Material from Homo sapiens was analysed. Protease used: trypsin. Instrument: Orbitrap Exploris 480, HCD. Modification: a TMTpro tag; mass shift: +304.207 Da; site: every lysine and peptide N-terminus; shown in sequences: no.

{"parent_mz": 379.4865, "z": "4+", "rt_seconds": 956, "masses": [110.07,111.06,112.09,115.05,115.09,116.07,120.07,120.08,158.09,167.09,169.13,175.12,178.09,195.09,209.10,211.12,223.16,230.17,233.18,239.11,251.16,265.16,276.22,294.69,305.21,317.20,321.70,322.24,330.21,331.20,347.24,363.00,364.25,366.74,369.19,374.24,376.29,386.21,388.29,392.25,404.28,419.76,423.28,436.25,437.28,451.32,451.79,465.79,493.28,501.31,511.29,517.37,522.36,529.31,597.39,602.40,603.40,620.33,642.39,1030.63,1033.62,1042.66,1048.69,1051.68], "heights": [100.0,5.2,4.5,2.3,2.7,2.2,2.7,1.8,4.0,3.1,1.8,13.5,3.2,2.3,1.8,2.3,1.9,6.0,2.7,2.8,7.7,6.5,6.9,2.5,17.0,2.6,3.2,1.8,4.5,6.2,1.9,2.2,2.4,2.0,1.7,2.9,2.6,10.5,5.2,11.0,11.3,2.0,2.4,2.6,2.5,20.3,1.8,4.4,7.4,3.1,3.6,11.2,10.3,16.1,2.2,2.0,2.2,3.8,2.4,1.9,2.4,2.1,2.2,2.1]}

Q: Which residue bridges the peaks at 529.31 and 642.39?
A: For a gap of 113.08, the match is leucine or isoleucine (L/I), with residue mass 113.08.

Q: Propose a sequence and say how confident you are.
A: {"SHILTHAK": "99%"}

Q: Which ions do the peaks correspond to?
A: imm. H at 110.07, internal HA at 209.10, internal TH-CO at 211.12, internal TH at 239.11, b2++ at 265.16, cleaved tag at 305.21, b3++ at 321.70, y3++ at 330.21, a1 at 364.25, b1 at 392.25, b5-H2O++ at 419.76, y5++ at 437.28, y1 at 451.32, a2 at 501.31, b2-H2O at 511.29, y2 at 522.36, b2 at 529.31, b3 at 642.39

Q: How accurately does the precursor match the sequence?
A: Computed m/z 379.4879, giving -3.8 ppm error.